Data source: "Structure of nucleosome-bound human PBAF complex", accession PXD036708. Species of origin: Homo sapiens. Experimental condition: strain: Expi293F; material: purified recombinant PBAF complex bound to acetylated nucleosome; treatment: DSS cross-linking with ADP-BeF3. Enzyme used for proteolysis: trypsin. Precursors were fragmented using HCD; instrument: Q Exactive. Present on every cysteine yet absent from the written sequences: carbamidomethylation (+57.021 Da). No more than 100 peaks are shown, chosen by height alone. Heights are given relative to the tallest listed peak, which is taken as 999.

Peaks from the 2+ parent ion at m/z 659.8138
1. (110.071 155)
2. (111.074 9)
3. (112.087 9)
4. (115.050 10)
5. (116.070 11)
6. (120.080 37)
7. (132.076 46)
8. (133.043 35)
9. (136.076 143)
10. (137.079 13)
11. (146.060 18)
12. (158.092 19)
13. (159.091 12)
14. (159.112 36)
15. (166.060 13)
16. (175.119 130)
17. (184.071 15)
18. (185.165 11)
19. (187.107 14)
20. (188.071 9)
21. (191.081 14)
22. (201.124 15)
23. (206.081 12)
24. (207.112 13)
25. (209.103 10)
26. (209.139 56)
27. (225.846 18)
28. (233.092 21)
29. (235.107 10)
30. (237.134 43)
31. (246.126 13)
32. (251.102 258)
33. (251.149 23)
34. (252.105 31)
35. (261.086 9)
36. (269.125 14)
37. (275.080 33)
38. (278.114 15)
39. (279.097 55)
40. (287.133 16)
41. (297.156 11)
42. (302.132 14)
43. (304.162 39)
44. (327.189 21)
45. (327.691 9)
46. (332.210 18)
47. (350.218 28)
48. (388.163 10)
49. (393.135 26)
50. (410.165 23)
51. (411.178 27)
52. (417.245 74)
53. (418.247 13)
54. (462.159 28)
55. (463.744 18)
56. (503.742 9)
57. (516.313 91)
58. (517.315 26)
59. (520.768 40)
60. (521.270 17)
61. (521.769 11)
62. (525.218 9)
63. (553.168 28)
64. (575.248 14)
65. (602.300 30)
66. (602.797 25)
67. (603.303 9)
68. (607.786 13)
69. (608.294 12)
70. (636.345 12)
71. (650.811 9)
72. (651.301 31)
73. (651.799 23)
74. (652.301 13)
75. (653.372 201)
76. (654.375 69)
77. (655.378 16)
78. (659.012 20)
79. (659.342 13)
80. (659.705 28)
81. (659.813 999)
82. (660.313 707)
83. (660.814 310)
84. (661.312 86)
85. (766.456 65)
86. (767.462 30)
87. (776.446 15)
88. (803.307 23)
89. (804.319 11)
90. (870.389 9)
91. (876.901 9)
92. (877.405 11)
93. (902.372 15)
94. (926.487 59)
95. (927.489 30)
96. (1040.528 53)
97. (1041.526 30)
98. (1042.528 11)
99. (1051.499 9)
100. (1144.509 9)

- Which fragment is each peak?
  175.119 = y1+ +R, 304.162 = y2+ +E, 417.245 = y3+ +I, 516.313 = y4+ +V, 653.372 = y5+ +H, 327.189 = y5++, 766.456 = y6+ +I, 926.487 = y7+ +C, 463.744 = y7++, 1040.528 = y8+ +N, 520.768 = y8++, 602.300 = y9++ +Y, 279.097 = b2+ +DY, 393.135 = b3+ +N, 553.168 = b4+ +C, 803.307 = b6+ +IH, 902.372 = b7+ +V, 1144.509 = b9+ +IE, 158.092 = y1-NH3+, 287.133 = y2-NH3+, 636.345 = y5-NH3+, 261.086 = b2-H2O+, 251.102 = a2+, 650.811 = p-H2O++, 651.301 = p-NH3++, 659.813 = p++, 209.139 = int. HV-CO, 237.134 = int. HV, 251.149 = int. IH, 275.080 = int. NC, 278.114 = int. YN, 350.218 = int. IHV, 388.163 = int. NCI, 411.178 = int. CIH, 110.071 = H immonium, 112.087 = R-NH3 immonium, 133.043 = C(cam) immonium, 136.076 = Y immonium, 111.074 = H immonium M+1, 137.079 = Y immonium M+1, 252.105 = a2+ M+1, 327.691 = y5++ M+1, 418.247 = y3+ M+1, 517.315 = y4+ M+1, 521.270 = y8++ M+1, 521.769 = y8++ M+2, 602.797 = y9++ M+1, 603.303 = y9++ M+2, 651.799 = p-NH3++ M+1, 652.301 = p-NH3++ M+2, 654.375 = y5+ M+1, 655.378 = y5+ M+2, 660.313 = p++ M+1, 660.814 = p++ M+2, 661.312 = p++ M+3, 767.462 = y6+ M+1, 927.489 = y7+ M+1, 1041.526 = y8+ M+1, 1042.528 = y8+ M+2

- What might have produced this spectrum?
  DYNCIHVIER (0.99)

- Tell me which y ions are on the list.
  y1, y2, y3, y4, y5, y6, y7, y8 and y9.

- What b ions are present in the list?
  b2, b3, b4, b6, b7 and b9.

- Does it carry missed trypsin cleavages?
  No missed sites.